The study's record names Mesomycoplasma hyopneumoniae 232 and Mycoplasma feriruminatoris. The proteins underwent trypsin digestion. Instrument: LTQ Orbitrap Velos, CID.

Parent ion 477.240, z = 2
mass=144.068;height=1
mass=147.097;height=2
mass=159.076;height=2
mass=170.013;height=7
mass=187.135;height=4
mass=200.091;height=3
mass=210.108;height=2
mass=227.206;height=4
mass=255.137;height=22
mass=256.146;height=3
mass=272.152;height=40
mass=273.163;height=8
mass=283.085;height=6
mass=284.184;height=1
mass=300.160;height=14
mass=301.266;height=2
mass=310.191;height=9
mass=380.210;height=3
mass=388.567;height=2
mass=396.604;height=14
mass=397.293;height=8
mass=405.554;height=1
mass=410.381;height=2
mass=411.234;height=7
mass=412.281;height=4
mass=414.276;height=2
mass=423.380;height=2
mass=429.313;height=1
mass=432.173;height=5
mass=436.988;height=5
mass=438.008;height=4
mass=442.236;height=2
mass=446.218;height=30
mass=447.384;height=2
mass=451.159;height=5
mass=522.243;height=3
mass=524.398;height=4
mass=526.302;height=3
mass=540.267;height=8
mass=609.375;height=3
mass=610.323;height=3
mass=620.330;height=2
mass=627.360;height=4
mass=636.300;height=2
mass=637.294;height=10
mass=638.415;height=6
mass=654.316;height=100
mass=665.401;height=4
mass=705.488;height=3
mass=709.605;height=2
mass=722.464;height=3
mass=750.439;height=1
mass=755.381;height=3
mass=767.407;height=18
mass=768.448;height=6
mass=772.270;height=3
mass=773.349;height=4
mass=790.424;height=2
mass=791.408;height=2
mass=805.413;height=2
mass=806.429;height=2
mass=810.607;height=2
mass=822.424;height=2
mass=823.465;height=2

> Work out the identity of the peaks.
310.191 = y2 +YK; 411.234 = y3 +T; 540.267 = y4 +E; 654.316 = y5 +N; 767.407 = y6 +I; 300.160 = b2 +WI; 522.243 = y4-18; 636.300 = y5-18; 637.294 = y5-17

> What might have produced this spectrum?
WINETYK - confident, 98%

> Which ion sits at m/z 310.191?
m/z 310.191 = y2; the last 2 residues (YK), charge 1+.

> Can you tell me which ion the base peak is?
What appears at m/z 654.316 is y5, namely the last 5 residues (NETYK), charge 1+.